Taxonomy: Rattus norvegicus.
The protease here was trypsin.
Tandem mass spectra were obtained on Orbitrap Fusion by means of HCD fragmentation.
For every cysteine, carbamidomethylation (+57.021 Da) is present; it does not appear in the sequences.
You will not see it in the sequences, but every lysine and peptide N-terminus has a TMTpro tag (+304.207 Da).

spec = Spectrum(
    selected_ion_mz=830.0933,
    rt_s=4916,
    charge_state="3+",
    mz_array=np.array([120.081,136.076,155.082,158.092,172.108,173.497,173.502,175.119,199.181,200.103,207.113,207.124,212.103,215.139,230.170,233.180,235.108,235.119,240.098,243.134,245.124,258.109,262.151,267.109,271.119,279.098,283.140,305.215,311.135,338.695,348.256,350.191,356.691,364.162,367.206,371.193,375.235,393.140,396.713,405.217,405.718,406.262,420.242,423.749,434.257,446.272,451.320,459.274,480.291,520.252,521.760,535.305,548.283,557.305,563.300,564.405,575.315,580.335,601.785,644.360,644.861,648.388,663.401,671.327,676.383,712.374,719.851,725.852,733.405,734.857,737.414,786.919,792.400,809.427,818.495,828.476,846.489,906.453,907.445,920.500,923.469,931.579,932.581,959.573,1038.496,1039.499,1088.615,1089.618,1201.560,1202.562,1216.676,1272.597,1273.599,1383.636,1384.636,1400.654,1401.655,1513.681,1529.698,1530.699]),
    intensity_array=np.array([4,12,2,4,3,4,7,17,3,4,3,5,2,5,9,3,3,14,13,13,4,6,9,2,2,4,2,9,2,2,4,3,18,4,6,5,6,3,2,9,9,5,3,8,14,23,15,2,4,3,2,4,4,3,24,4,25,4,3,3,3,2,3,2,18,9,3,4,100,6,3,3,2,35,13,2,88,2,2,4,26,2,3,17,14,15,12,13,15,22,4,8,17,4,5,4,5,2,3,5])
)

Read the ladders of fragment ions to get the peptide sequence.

Converting the precursor at m/z 830.0933 (3+) to neutral mass gives 2487.258 Da.

y series | from C-terminus | start H2O + H+ (19.018):
y1 175.119: +156.101 = R
y2 262.151: +87.032 = S
y3 375.235: +113.084 = L/I
y4 446.272: +71.037 = A
y5 575.315: +129.043 = E
y6 712.374: +137.059 = H
y7 809.427: +97.053 = P
y8 923.469: +114.042 = N
y9 1038.496: +115.027 = D
y10 1201.560: +163.064 = Y
y11 1272.597: +71.037 = A
y12 1400.654: +128.057 = Q
y13 1529.698: +129.044 = E
Delta mass, final y ion to intact peptide (MH+): 958.57 = residues not identified by this step

The b ions, taken from the N-terminus, build up from a proton (1.007):
b1 434.257: +433.250 = E with the terminal +304.21
b2 563.300: +129.043 = E
b3 676.383: +113.083 = L/I
b4 733.405: +57.022 = G
b5 846.489: +113.084 = L/I
b6 959.573: +113.084 = L/I
b7 1088.615: +129.042 = E
b8 1216.676: +128.061 = Q

The matching peptide is EELGLIEQAYDNPHEALSR; 2487.257 Da is its calculated mass. Note that the steps do not separate L from I.

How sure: 0.99
Fragment ions: 733.405 [b4], 846.489 [b5], 809.427 [y7], 923.469 [y8], 575.315 [y5], 563.300 [b2], 446.272 [y4], 1202.562 [y10 M+1], 356.691 [y6²⁺], 676.383 [b3], 959.573 [b6], 175.119 [y1], 1039.499 [y9 M+1], 1201.560 [y10], 1038.496 [y9], 434.257 [b1], 235.119 [int. PH], 240.098 [int. EQ-H2O], 1089.618 [b7 M+1], 818.495 [a5], 243.134 [int. EL], 1088.615 [b7], 136.076 [immonium Y], 712.374 [y6], 262.151 [y2], 405.217 [y7²⁺], 305.215 [whole tag], 1272.597 [y11], 375.235 [y3], 258.109 [int. EQ], 371.193 [int. IEQ], 207.124 [int. PH-CO], 406.262 [a1], 215.139 [int. EL-CO], 1384.636 [y12-NH3 M+1], 1401.655 [y12 M+1], 535.305 [a2], 1216.676 [b8], 245.124 [y2-NH3], 364.162 [int. PHE], 1383.636 [y12-NH3], 200.103 [int. QA], 158.092 [y1-NH3], 279.098 [int. YD], 1400.654 [y12], 548.283 [int. PHEAL], 393.140 [int. YDN], 235.108 [int. AY], 172.108 [int. QA-CO], 557.305 [y5-H2O], 207.113 [int. AY-CO], 932.581 [a6 M+1], 1529.698 [y13], 828.476 [b5-H2O], 212.103 [int. NP], 792.400 [y7-NH3], 267.109 [int. HE], 931.579 [a6], 648.388 [a3]